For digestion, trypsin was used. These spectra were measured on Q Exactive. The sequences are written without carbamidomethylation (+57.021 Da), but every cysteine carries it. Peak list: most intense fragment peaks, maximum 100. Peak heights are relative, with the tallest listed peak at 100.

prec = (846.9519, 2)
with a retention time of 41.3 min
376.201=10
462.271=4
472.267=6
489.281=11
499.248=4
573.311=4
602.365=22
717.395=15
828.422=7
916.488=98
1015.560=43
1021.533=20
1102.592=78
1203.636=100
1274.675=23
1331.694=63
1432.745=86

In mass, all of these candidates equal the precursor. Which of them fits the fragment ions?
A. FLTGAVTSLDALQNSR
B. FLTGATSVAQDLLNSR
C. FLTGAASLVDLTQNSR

Answer: B
b and y ions matched in the spectrum: 6 for A, 10 for B and 5 for C.

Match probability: 99%
Peaks accounted for:
y4: 489.281
y5 +L: 602.365
y6 +D: 717.395
y8 +AQ: 916.488
y9 +V: 1015.560
y10 +S: 1102.592
y11 +T: 1203.636
y12 +A: 1274.675
y13 +G: 1331.694
y14 +T: 1432.745
y7-NH3: 828.422
b6-H2O: 573.311